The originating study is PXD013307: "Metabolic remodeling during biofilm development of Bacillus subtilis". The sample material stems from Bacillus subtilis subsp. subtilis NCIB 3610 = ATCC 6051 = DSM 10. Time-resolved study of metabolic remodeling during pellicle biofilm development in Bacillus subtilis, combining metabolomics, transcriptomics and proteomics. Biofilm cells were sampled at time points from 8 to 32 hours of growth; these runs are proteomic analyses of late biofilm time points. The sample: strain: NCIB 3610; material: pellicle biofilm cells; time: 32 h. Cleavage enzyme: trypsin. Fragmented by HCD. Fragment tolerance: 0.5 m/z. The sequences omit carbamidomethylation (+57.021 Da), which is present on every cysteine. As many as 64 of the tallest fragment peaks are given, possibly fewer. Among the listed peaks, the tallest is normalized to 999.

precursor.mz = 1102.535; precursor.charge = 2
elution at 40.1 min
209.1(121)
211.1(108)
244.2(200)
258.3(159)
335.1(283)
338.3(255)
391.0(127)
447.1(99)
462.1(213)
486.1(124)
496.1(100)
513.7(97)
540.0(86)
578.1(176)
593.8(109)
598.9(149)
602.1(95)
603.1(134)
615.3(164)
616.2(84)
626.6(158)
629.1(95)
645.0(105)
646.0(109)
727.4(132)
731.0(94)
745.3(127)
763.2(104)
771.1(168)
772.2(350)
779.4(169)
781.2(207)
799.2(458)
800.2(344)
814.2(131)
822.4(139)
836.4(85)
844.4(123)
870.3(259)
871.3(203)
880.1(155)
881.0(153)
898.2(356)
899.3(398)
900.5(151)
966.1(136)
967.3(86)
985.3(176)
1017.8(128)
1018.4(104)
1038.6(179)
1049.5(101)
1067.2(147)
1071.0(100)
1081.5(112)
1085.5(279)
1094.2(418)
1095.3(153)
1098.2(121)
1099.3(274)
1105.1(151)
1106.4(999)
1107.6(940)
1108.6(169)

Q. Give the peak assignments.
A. 1106.4 -> y10 | 799.2 -> b8 | 1094.2 -> precursor-17^2 | 898.2 -> b9 | 772.2 -> y14^2 | 335.1 -> y2 | 870.3 -> a9 | 781.2 -> b8-18 | 985.3 -> b10 | 578.1 -> y4 | 822.4 -> y15^2 | 1049.5 -> y9 | 447.1 -> y3-17

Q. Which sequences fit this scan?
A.
1. GISTSDTHVSIGGLTSLNECR (confidence 0.99)

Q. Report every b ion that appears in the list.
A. b8, b9 and b10.